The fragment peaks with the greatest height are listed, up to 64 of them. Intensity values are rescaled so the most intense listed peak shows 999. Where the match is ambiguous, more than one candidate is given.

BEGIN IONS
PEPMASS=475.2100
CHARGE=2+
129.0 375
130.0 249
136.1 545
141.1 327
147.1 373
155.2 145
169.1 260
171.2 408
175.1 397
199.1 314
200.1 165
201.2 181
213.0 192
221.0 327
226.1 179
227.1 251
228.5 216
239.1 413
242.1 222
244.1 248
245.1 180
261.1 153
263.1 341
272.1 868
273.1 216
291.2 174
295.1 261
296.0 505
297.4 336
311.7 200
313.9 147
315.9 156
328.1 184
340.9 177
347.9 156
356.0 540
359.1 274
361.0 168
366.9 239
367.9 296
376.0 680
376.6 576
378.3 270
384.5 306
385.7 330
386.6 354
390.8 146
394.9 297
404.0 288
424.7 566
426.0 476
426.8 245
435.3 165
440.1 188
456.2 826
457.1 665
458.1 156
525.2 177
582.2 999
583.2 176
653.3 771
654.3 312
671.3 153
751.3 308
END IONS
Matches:
* TPAGS(+79.97)PSPR, probability 99%
Mods: phosphorylation on S5
Formula: C36H61N12O16P
Calculated mass: 948.4066 Da
Precursor mass error: -1.2 ppm
Intensity explained: 32%
Bond coverage: 6 of 8
Organism: Mus musculus
Peak assignments: {"a2": 171.2, "y1": 175.1, "b2": 199.1, "a3": 242.1, "y2": 272.1, "y3": 359.1, "y8²⁺": 424.7, "y4": 456.2, "y5-H3PO4": 525.2, "y6-H3PO4": 582.2, "y6-H3PO4 isotope": 583.2, "y7-H3PO4": 653.3, "y7-H3PO4 isotope": 654.3, "y7": 751.3}

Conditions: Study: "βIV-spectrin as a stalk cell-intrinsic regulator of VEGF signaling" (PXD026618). The specimen is from Mus musculus. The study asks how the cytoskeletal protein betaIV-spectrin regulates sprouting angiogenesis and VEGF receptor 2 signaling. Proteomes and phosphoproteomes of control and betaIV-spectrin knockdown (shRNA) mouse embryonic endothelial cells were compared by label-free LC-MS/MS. The data come from Orbitrap Fusion Lumos. Low-resolution MS/MS; allow 0.5 m/z on fragment masses.